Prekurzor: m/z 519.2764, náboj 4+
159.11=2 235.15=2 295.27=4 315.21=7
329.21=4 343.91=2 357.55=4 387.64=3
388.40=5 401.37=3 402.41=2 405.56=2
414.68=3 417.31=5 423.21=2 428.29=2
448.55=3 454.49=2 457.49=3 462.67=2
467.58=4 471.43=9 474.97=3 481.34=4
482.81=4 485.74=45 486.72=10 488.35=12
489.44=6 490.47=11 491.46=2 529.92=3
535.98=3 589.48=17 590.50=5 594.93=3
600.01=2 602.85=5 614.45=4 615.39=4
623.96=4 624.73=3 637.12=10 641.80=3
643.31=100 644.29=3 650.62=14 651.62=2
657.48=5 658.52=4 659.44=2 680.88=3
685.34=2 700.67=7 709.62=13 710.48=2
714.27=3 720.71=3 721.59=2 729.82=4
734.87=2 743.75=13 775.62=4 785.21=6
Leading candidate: GRVTGWGNLKETWTANVGK (0.99)
Modified residues: none
Molecular formula: C92H144N28O27
Calculated monoisotopic mass: 2073.0756 Da
Backbone bonds with an ion: 7 of 18
Protein match: Prothrombin (F2, P00734)
Location: 499-517
Protein's organism: Homo sapiens
Measured neutral mass: 2073.076 Da
Residues whose order the peaks leave open: G1-W6, G7-N8, L9-T12, N16-G18
Explained peaks: 159.11 (imm. W), 417.31 (y4), 471.43 (b5 or b9^2), 488.35 (y5), 589.48 (y6), 590.50 (y6+i), 623.96 (y11^2), 643.31 (b18^3), 650.62 (b12^2), 657.48 (b6), 709.62 (y13^2), 743.75 (b13^2), 775.62 (y7)

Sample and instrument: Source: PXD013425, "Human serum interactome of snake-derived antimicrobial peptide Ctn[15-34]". The sample originates from Homo sapiens. Enzymatic digestion was performed using trypsin. Spectra were acquired by CID fragmentation; the instrument was LTQ Orbitrap Velos. Fragments were measured at unit resolution, so match them within 0.5 m/z.